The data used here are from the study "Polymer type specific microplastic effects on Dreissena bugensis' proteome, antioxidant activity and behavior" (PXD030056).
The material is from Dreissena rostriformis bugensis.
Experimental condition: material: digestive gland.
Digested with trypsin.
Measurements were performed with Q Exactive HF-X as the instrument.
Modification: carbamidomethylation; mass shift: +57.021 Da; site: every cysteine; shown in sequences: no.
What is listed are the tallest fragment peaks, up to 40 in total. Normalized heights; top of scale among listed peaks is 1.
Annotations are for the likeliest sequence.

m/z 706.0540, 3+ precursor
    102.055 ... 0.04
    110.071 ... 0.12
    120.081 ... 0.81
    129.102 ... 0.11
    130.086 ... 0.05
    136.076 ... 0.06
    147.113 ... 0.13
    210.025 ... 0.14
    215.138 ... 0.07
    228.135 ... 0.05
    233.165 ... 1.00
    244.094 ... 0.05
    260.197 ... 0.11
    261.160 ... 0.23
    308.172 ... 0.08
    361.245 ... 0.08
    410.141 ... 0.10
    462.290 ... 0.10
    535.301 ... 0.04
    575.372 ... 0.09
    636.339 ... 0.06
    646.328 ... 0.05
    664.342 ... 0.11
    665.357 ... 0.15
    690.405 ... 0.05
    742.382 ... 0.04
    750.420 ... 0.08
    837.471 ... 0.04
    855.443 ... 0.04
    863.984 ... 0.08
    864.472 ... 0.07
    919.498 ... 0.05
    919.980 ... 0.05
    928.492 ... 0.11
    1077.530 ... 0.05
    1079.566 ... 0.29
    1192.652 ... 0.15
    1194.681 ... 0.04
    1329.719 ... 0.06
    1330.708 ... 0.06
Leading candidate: none found
Observed mass: 2115.140 Da